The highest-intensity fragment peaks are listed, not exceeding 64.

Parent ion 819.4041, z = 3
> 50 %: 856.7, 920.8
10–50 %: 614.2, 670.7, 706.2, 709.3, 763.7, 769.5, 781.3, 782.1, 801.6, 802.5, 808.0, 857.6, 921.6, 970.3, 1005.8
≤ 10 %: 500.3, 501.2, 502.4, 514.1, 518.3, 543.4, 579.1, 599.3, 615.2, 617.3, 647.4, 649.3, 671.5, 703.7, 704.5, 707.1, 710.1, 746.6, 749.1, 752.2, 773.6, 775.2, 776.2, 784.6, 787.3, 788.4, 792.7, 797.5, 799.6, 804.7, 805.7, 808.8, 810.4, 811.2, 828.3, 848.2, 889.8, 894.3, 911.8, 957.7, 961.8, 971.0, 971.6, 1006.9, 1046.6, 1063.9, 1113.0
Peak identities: 543.4: y_5, 706.2: y_13^2, 763.7: y_14^2, 856.7: y_16^2, 920.8: y_17^2, 970.3: y_18^2, 670.7: y_19^3, 709.3: y_20^3, 781.3: y_22^3, 617.3: b_6, 802.5: b_8, 614.2: y_11^2 or y_17^3, 1005.8: y_19^2 or b_19^2
Proposed peptide: DSEDAVKGEDIAAEVNRNPGTIR - 99%
Theoretical neutral mass: 2455.1939 Da
Share of listed intensity explained: 53%
Backbone bonds with an ion: 10 of 22
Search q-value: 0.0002
Protein match: Rrf2 family transcriptional regulator (JK351_09405, A0A8T5CXZ1)
Residues: 23-45
Precursor neutral mass: 2455.190 Da
Order taken from the database: S2-E3, I11-N18, P19-R23

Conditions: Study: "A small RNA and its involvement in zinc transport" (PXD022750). This one is from Haloferax volcanii. Recorded for this sample: strain: H66; genotype: wild type; material: cells; extract: cytosolic fraction; medium: Hv-Ca medium with uracil; time: exponential phase (OD650 0.6-0.74). The sample was digested using trypsin. Fragmentation by CID; spectra measured on LTQ Orbitrap Velos. Low-resolution MS/MS; allow 0.5 m/z on fragment masses.